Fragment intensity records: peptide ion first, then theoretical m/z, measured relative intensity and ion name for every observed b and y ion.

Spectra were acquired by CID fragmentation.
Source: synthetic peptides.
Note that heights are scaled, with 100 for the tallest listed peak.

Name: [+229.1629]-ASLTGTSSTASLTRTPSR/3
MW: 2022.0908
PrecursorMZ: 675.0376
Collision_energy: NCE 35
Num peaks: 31
230.629 15 y4^2
301.207 8 b1
359.204 10 y3
388.239 10 b2
415.746 8 y7^2
460.251 13 y4
494.780 3 y9^2
501.323 15 b3
545.304 8 y10^2
588.820 5 y11^2
602.371 21 b4
616.353 5 y5
632.336 10 y12^2
659.393 41 b5
682.860 3 y13^2
711.371 10 y14^2
717.400 3 y6
760.440 15 b6
761.895 15 y15^2
782.431 18 b14^2
818.437 15 y16^2
830.484 3 y7
832.954 8 b15^2
847.472 18 b7
861.953 44 y17^2
917.516 10 y8
924.997 62 b17^2
934.504 100 b8
1035.552 3 b9
1176.633 3 y11
1193.621 10 b11

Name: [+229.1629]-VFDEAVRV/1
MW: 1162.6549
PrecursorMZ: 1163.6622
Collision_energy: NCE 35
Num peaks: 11
329.239 1 b1
444.293 17 y4
476.307 5 b2
573.336 100 y5
591.334 56 b3
688.362 6 y6
720.377 22 b4
791.414 32 b5
835.431 4 y7
890.482 43 b6
1046.583 60 b7

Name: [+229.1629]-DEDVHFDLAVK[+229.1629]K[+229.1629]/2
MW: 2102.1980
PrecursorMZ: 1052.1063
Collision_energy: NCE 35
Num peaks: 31
345.197 7 b1
376.276 11 y1
474.240 8 b2
544.248 1 b7^2
589.267 75 b3
600.790 1 b8^2
636.309 1 b9^2
639.913 5 y7^2
688.335 20 b4
708.442 10 y8^2
733.534 35 y2
757.977 41 y9^2
815.490 12 y10^2
825.394 20 b5
832.602 23 y3
864.472 10 b11^2
880.011 52 y11^2
903.639 23 y4
972.462 23 b6
1016.723 100 y5
1087.489 83 b7
1131.750 38 y6
1200.573 13 b8
1271.611 25 b9
1278.819 28 y7
1370.679 24 b10
1415.877 29 y8
1514.946 54 y9
1629.973 8 y10
1727.937 8 b11
1759.015 11 y11

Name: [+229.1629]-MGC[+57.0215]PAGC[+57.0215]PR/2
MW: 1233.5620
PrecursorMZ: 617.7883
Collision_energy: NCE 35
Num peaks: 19
175.119 6 y1
245.116 1 y4^2
272.172 11 y2
329.160 1 y6^2
361.211 33 b1
409.176 2 y7^2
418.232 20 b2
432.202 8 y3
489.224 18 y4
560.261 14 y5
578.263 87 b3
657.314 83 y6
675.316 10 b4
746.353 30 b5
803.374 29 b6
817.344 19 y7
874.366 94 y8
963.405 100 b7
1060.458 14 b8

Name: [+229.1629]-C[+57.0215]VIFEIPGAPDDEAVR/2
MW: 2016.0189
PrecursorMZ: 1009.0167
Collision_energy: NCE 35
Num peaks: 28
345.224 4 y3
390.201 14 b1
474.267 19 y4
489.269 19 b2
513.746 1 y10^2
589.294 20 y5
602.353 20 b3
634.810 1 y12^2
749.422 16 b4
801.374 15 y7
872.411 5 y8
878.464 72 b5
929.432 9 y9
991.548 100 b6
1026.485 100 y10
1088.601 2 b7
1139.569 23 y11
1145.623 4 b8
1216.660 16 b9
1268.612 8 y12
1313.713 1 b10
1415.680 24 y13
1428.740 7 b11
1528.764 13 y14
1543.766 7 b12
1627.833 6 y15
1672.809 2 b13
1842.915 4 b15

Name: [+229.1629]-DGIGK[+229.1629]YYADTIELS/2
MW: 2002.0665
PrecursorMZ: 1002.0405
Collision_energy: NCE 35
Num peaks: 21
345.197 4 b1
402.219 1 b2
515.303 2 b3
572.324 1 b4
628.358 5 b7^2
663.877 6 b8^2
721.390 42 b9^2
744.893 1 y11^2
771.914 18 b10^2
801.435 1 y12^2
828.456 23 b11^2
829.946 3 y13^2
892.977 100 b12^2
929.582 3 b5
949.519 50 b13^2
1092.645 2 b6
1255.709 2 b7
1326.746 2 b8
1441.773 2 b9
1488.778 1 y11
1658.884 4 y13